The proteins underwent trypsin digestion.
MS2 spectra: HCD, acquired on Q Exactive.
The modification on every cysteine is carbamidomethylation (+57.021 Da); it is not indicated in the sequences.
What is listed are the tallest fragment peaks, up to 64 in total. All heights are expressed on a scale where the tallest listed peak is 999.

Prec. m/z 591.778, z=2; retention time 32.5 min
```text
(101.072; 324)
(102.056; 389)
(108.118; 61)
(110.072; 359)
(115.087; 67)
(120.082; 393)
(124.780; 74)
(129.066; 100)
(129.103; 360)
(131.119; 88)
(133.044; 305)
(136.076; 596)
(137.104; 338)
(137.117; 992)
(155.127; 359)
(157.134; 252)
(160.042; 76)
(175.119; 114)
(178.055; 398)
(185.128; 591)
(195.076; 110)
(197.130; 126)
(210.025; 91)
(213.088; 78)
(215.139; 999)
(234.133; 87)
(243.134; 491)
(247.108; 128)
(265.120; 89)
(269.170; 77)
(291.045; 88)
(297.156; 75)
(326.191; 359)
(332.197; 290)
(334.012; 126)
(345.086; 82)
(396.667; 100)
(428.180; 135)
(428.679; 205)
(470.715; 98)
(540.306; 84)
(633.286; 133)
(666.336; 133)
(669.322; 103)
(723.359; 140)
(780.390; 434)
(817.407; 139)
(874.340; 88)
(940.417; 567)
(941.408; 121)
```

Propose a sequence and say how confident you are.
LECGGGPWGNK(+8) (confidence 0.99)

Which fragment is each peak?
155.127 y1; 269.170 y2; 326.191 y3; 666.336 y6; 723.359 y7; 780.390 y8; 940.417 y9; 470.715 y9 2+; 243.134 b2; 137.117 y1-H2O; 215.139 a2; 102.056 immonium E; 133.044 immonium C(cam)